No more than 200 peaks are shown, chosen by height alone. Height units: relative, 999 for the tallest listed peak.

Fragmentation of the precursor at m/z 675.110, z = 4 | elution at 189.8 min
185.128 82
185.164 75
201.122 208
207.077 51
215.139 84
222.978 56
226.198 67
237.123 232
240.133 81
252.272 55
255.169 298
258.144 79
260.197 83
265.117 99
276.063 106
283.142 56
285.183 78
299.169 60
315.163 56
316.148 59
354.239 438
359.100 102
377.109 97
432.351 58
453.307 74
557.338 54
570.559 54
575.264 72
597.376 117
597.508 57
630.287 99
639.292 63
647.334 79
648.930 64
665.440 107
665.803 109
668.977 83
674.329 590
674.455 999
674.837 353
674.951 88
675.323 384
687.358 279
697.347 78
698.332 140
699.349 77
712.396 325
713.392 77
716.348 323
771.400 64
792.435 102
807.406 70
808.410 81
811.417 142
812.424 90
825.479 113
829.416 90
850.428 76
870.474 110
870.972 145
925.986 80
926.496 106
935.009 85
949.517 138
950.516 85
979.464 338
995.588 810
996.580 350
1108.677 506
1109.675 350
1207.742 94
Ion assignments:
m/z 260.197: y2 +IK
m/z 597.376: y5 +SHL
m/z 712.396: y6 +D
m/z 825.479: y7 +L
m/z 995.588: y9 +GL
m/z 1108.677: y10 +L
m/z 1207.742: y11 +V
m/z 792.435: y14++ +C(cam)DT
m/z 870.474: y16++ +GV
m/z 258.144: b2 +EK
m/z 716.348: b6
m/z 829.416: b7 +L
m/z 925.986: y17-NH3++
m/z 240.133: b2-H2O
m/z 698.332: b6-H2O
m/z 811.417: b7-H2O
m/z 316.148: internal DTV
m/z 812.424: b7-H2O isotope
m/z 870.972: y16++ isotope
m/z 1109.675: y10 isotope
Call: EKVETELQGVC(cam)DTVLGLLDSHLIK via the M+1 peak
P(correct): 0.90
Molecular formula: C117H198N30O40S; Theoretical neutral mass: 2695.4102 Da; Bonds covered: 12 of 23; Protein: 14-3-3 protein sigma (SFN, P31947); Taxon: Homo sapiens; Observed mass: 2696.411 Da (M+1 peak); Order not shown by the fragments: E1-K2, V3-E6, G9-V10, C11-T13, G16-L17, S20-L22, I23-K24

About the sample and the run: Sampled organism(s): Homo sapiens. Sample conditions: material: colon mucosal biopsy (sigmoid colon); clinical group: healthy; treatment: formalin-fixed paraffin-embedded; time: 0 min before stabilization; method: label-free nanoLC-MS/MS, Q Exactive Plus, positive HCD. The digestion used trypsin. Fragmentation mode: HCD.